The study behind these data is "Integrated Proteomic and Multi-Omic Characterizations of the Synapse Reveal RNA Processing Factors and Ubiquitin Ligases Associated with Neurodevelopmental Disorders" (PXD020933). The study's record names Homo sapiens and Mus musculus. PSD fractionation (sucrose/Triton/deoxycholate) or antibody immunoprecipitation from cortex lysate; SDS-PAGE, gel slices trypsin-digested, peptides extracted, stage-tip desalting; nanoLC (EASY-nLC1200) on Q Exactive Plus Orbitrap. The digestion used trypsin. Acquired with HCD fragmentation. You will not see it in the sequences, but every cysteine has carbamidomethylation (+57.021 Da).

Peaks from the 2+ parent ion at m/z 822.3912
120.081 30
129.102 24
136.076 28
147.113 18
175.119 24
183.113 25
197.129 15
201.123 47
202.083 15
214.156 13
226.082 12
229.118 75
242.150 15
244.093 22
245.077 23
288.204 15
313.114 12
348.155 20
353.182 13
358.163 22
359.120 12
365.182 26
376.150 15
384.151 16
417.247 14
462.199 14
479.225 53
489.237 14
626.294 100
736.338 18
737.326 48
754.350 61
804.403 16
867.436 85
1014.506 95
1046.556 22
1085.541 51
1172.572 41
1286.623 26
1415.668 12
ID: LDENSAFLQFNW(+31.99)K
Estimated confidence: 0.90
Mods: dioxidation on W12
Monoisotopic mass: 1642.7627 Da
Explained intensity: 79%
Precursor neutral mass: 1642.768 Da
Fragment assignments:
120.081 30 Imm-F
129.102 24 y1-H2O
136.076 28 none
147.113 18 y1
175.119 24 none
183.113 25 none
197.129 15 none
201.123 47 a2
202.083 15 internal NS
214.156 13 internal LQ-CO
226.082 12 internal EN-H2O
229.118 75 b2
242.150 15 internal LQ
244.093 22 internal EN
245.077 23 internal DE
288.204 15 none
313.114 12 none
348.155 20 y2-NH3
353.182 13 none
358.163 22 b3
359.120 12 internal DEN
365.182 26 y2
376.150 15 none
384.151 16 none
417.247 14 none
462.199 14 y3-NH3
479.225 53 y3
489.237 14 none
626.294 100 y4
736.338 18 none
737.326 48 y5-NH3
754.350 61 y5
804.403 16 none
867.436 85 y6
1014.506 95 y7
1046.556 22 none
1085.541 51 y8
1172.572 41 y9
1286.623 26 y10
1415.668 12 y11